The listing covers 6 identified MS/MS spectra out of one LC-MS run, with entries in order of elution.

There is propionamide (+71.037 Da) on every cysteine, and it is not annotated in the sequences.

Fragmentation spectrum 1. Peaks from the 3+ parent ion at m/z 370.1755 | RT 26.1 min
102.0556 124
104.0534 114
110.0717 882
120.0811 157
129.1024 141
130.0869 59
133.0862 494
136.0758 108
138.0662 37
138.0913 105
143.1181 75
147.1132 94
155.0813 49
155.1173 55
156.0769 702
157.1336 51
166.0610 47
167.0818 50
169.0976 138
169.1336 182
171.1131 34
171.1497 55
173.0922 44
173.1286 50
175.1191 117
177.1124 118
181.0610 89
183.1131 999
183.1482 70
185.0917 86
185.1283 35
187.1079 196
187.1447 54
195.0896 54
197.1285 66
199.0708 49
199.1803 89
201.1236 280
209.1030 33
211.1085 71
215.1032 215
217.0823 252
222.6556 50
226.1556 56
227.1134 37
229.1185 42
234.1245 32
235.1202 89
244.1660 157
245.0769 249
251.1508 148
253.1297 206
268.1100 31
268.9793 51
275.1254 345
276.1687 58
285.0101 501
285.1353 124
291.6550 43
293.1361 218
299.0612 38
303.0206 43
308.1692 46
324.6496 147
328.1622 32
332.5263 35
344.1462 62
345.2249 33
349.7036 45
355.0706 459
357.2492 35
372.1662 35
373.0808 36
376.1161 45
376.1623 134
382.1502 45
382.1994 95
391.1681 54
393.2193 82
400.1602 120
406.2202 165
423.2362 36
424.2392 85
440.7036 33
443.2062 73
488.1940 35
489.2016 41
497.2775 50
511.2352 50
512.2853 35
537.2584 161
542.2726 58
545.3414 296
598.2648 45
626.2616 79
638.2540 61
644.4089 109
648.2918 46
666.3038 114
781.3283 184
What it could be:
#1 EVVDEMLHH	99%
Mass error: +2.5 ppm | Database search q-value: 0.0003
Matched peaks: 156.08 y1; 293.14 y2; 406.22 y3; 537.26 y4; 666.30 y5; 781.33 y6; 391.17 y6++; 440.70 y7++; 229.12 b2; 138.07 y1-H2O; 275.13 y2-H2O; 648.29 y5-H2O; 324.65 y5-H2O++; 211.11 b2-H2O; 102.06 a1; 201.12 a2; 344.15 internal VDE; 376.12 internal DEM; 489.20 internal DEML; 511.24 internal EMLH; 104.05 imm M; 110.07 imm H

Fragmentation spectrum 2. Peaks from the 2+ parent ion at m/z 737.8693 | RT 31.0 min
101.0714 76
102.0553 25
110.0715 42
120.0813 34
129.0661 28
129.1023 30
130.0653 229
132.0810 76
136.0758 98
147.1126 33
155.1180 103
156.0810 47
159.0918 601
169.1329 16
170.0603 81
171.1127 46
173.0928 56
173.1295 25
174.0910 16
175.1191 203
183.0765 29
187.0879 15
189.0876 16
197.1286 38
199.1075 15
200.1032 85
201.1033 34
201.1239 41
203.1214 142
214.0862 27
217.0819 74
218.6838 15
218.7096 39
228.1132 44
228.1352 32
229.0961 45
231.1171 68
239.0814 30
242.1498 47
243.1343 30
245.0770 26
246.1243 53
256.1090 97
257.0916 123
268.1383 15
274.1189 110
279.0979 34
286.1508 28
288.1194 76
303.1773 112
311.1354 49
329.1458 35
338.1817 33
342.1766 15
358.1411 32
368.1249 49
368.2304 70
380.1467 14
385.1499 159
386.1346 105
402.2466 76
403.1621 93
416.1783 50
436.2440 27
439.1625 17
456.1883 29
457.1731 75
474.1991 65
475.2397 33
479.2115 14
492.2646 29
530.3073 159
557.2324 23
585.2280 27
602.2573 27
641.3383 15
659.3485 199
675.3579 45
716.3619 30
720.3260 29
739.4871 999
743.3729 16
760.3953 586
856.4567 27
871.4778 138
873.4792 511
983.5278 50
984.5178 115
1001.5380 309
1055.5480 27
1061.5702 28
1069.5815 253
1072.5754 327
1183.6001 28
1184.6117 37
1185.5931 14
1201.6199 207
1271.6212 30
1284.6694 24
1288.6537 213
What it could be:
#1 WSEAQLTEQVQR	99%
Mass error: +1.9 ppm | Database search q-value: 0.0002
Matched peaks: 175.12 y1; 303.18 y2; 402.25 y3; 530.31 y4; 659.35 y5; 760.40 y6; 873.48 y7; 1001.54 y8; 1072.58 y9; 1201.62 y10; 1288.65 y11; 274.12 b2; 403.16 b3; 474.20 b4; 602.26 b5; 286.15 y2-NH3; 641.34 y5-H2O; 743.37 y6-NH3; 856.46 y7-NH3; 983.53 y8-H2O; 984.52 y8-NH3; 492.26 y8-H2O++; 1055.55 y9-NH3; 1183.60 y10-H2O; 1271.62 y11-NH3; 256.11 b2-H2O; 385.15 b3-H2O; 456.19 b4-H2O; 585.23 b5-NH3; 246.12 a2; 189.09 internal SE-CO; 200.10 internal AQ; 217.08 internal SE; 228.14 internal QV; 242.15 internal QL; 288.12 internal SEA; 311.14 internal EAQ-H2O; 329.15 internal EAQ; 416.18 internal SEAQ; 101.07 imm Q; 102.06 imm E; 159.09 imm W; 1184.61 y10-H2O isotope

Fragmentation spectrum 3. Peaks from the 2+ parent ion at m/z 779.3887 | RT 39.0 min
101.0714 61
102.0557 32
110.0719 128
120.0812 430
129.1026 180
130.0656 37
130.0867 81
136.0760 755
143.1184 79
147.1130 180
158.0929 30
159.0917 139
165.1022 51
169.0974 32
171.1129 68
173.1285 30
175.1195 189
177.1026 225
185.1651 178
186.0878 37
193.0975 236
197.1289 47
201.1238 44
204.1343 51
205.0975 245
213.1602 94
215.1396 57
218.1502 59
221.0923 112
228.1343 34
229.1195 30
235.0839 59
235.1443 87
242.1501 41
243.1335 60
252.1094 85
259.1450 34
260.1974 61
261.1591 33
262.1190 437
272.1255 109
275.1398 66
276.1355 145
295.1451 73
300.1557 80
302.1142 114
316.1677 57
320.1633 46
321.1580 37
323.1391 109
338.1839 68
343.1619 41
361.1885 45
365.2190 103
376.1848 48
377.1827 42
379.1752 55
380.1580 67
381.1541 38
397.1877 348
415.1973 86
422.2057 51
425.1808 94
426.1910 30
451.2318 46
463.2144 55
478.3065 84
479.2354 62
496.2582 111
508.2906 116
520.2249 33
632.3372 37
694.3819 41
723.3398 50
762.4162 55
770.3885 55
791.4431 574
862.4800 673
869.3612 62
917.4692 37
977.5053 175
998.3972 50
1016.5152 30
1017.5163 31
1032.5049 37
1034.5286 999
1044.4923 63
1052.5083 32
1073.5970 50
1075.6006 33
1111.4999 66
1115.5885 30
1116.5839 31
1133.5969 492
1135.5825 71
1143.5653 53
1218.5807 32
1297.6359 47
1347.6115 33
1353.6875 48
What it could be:
#1 GFGYVGDAPSVGIYR	99%
Mass error: +0.3 ppm | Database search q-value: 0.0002
Matched peaks: 175.12 y1; 338.18 y2; 508.29 y4; 791.44 y7; 862.48 y8; 977.51 y9; 1034.53 y10; 1133.60 y11; 1353.69 y13; 205.10 b2; 262.12 b3; 425.18 b4; 158.09 y1-NH3; 321.16 y2-NH3; 1016.52 y10-H2O; 1115.59 y11-H2O; 177.10 a2; 397.19 a4; 770.39 precursor-H2O++; 143.12 internal GI-CO; 169.10 internal AP; 171.11 internal GI; 193.10 internal GY-CO; 221.09 internal GY; 272.13 internal VGD; 320.16 internal GYV; 343.16 internal VGDA; 377.18 internal GYVG; 120.08 imm F; 136.08 imm Y; 1017.52 y10-H2O isotope; 1116.58 y11-H2O isotope

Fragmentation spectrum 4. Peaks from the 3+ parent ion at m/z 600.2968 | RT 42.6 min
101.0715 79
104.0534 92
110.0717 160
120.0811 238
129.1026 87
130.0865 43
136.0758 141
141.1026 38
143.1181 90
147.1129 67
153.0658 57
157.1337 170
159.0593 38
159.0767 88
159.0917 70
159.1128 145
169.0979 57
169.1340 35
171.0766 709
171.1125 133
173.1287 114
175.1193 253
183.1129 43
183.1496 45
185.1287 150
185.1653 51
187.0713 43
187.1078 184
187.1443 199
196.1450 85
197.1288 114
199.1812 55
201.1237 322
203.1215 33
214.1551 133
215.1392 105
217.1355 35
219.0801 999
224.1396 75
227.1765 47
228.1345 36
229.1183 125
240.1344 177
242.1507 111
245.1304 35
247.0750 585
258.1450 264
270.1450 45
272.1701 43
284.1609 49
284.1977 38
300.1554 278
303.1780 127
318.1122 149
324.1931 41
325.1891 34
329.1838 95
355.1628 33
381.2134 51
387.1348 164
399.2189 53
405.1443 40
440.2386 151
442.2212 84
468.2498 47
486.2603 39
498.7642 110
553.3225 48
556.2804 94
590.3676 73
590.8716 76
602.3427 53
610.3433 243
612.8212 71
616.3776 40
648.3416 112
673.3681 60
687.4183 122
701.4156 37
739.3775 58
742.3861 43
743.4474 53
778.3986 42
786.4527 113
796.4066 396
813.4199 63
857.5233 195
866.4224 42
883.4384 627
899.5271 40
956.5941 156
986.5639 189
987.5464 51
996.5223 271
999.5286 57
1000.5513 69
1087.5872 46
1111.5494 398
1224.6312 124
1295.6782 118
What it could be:
#1 DMASVALDLSGEGLHQR	99%
Mass error: +0.3 ppm | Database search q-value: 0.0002
Matched peaks: 175.12 y1; 303.18 y2; 440.24 y3; 553.32 y4; 610.34 y5; 796.41 y7; 883.44 y8; 442.22 y8++; 996.52 y9; 498.76 y9++; 1111.55 y10; 556.28 y10++; 1224.63 y11; 612.82 y11++; 1295.68 y12; 648.34 y12++; 247.08 b2; 318.11 b3; 405.14 b4; 778.40 y7-H2O; 387.13 b4-H2O; 219.08 a2; 143.12 internal VA-CO; 157.13 internal AL-CO; 159.08 internal AS; 159.11 internal SV-CO; 169.10 internal SV-H2O; 171.11 internal VA; 173.13 internal LS-CO; 183.11 internal LS-H2O; 185.13 internal AL; 187.07 internal GE; 187.11 internal SV; 201.12 internal LS; 229.12 internal LD; 240.13 internal ASV-H2O; 258.15 internal ASV; 284.20 internal VAL; 300.16 internal ALD; 329.18 internal ASVA; 101.07 imm Q; 104.05 imm M; 110.07 imm H

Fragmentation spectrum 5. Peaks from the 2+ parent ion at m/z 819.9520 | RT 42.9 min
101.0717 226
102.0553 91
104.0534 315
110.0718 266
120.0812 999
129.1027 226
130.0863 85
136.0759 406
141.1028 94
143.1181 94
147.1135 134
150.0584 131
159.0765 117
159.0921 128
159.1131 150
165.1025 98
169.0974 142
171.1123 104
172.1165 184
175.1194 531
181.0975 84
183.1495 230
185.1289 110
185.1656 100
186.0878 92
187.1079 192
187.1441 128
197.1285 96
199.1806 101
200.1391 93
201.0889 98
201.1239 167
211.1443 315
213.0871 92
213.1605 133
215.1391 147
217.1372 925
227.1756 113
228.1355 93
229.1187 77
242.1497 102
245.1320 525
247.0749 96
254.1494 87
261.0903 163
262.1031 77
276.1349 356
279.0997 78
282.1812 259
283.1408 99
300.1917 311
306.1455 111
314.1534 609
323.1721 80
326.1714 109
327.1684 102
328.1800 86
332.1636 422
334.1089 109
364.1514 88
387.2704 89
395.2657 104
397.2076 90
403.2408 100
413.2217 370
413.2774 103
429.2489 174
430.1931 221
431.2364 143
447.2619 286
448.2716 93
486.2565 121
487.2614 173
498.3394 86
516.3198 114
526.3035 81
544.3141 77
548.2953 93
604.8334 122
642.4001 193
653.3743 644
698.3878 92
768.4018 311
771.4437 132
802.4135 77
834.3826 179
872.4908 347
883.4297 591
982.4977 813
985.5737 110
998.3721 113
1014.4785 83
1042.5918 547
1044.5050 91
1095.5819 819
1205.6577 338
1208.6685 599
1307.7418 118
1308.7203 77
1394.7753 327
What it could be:
#1 MISVLLVDDHELVR	99%
Mass error: +5.1 ppm | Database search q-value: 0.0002
Matched peaks: 175.12 y1; 387.27 y3; 516.32 y4; 653.37 y5; 768.40 y6; 883.43 y7; 982.50 y8; 1095.58 y9; 548.30 y9++; 1208.67 y10; 604.83 y10++; 1307.74 y11; 1394.78 y12; 245.13 b2; 332.16 b3; 431.24 b4; 544.31 b5; 314.15 b3-H2O; 413.22 b4-H2O; 526.30 b5-H2O; 217.14 a2; 403.24 a4; 159.11 internal SV-CO; 169.10 internal SV-H2O; 185.17 internal VL-CO; 187.11 internal SV; 199.18 internal LL-CO; 201.12 internal IS; 213.16 internal VL; 227.18 internal LL; 282.18 internal ISV-H2O; 300.19 internal ISV; 413.28 internal ISVL; 102.06 imm E; 104.05 imm M; 110.07 imm H
Further peaks fit a co-eluting peptide: SAFQYGLTEGSPLLR/2 at m/z 819.93, with 159.08 b2; 306.15 b3; 498.34 y4; 872.49 y8; 985.57 y9; 1042.59 y10; 1205.66 y11

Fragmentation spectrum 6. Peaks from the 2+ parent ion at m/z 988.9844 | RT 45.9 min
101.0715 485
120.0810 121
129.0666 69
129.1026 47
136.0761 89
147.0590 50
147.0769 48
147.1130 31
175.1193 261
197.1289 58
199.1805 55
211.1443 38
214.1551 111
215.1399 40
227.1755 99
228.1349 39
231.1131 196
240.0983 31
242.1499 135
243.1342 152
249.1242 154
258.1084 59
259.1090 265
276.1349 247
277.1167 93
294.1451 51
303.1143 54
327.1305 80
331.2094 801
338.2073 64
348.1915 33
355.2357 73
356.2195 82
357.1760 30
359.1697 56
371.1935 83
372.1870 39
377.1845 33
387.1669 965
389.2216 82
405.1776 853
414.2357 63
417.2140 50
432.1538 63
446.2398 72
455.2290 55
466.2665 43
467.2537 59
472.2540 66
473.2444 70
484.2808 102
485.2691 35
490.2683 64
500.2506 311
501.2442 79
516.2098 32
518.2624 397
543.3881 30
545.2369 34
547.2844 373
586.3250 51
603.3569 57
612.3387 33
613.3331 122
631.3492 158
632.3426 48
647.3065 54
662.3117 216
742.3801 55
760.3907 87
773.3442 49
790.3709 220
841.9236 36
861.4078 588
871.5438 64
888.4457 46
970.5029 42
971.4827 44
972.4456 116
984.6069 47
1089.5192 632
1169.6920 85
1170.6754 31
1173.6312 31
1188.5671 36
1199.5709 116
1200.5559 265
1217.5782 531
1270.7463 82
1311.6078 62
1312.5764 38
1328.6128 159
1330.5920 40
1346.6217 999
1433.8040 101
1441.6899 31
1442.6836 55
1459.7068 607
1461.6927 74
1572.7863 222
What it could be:
#1 EFQLLEQVEAQDTDGVR	99%
Mass error: +2.8 ppm | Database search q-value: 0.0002
Matched peaks: 175.12 y1; 331.21 y3; 446.24 y4; 547.28 y5; 662.31 y6; 790.37 y7; 861.41 y8; 1089.52 y10; 1217.58 y11; 1346.62 y12; 1459.71 y13; 1572.79 y14; 277.12 b2; 405.18 b3; 518.26 b4; 631.35 b5; 760.39 b6; 888.45 b7; 773.34 y7-NH3; 972.45 y9-H2O; 1199.57 y11-H2O; 1200.56 y11-NH3; 1328.61 y12-H2O; 1441.69 y13-H2O; 1442.68 y13-NH3; 841.92 y15-H2O++; 259.11 b2-H2O; 387.17 b3-H2O; 500.25 b4-H2O; 613.33 b5-H2O; 742.38 b6-H2O; 249.12 a2; 377.18 a3; 490.27 a4; 199.18 internal LL-CO; 214.16 internal QL-CO; 215.14 internal LE-CO; 227.18 internal LL; 228.13 internal QV; 240.10 internal EQ-H2O; 242.15 internal QL; 243.13 internal LE; 258.11 internal EQ; 276.13 internal FQ; 338.21 internal LLE-H2O; 355.24 internal QLL; 356.22 internal LLE; 357.18 internal EQV; 371.19 internal LEQ; 389.22 internal FQL; 484.28 internal QLLE; 101.07 imm Q; 120.08 imm F
Further peaks fit a co-eluting peptide: AGCEIYTGQIGGVDVALLK/2 at m/z 989.52, with 129.07 b2; 147.11 y1; 303.11 b3; 432.15 b4; 543.39 y5; 545.24 b5; 984.61 y10; 1169.69 y12; 1270.75 y13; 1433.80 y14

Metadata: The peptides result from digestion with trypsin. The peptides were measured on Q Exactive.